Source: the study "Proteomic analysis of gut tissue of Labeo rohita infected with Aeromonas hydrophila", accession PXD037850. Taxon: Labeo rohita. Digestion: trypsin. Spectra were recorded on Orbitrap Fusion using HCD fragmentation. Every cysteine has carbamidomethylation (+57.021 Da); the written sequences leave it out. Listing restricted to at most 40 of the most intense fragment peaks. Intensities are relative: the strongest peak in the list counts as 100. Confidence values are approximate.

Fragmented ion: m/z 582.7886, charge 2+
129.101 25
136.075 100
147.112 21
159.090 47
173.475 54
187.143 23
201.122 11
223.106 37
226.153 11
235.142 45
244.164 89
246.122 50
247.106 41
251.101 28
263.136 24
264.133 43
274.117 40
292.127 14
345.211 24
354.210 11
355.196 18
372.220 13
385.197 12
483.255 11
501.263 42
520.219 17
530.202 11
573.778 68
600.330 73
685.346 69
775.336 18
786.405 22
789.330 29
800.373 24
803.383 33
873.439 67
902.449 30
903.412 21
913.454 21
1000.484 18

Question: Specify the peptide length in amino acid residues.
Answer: A total of 9 residues.

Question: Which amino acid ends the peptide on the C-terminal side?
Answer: Lysine (K)

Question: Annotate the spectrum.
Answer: 147.112: y1 +K; 244.164: y2 +P; 372.220: y3 +Q; 501.263: y4 +E; 600.330: y5 +V; 786.405: y6 +W; 873.439: y7 +S; 292.127: b2 +QY; 129.101: y1-H2O; 226.153: y2-H2O; 354.210: y3-H2O; 355.196: y3-NH3; 483.255: y4-H2O; 385.197: y6-NH3^2+; 274.117: b2-H2O; 775.336: b6-H2O; 264.133: a2; 573.778: precursor-H2O^2+; 136.075: Y immonium; 159.090: W immonium

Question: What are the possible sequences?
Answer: QYSWVEQPK
Certainty: 99%
Further peaks fit a co-eluting peptide: YSLDPENPTK/2 at m/z 582.28, with 251.101: b2; 345.211: y3; 685.346: y6; 800.373: y7; 913.454: y8; 1000.484: y9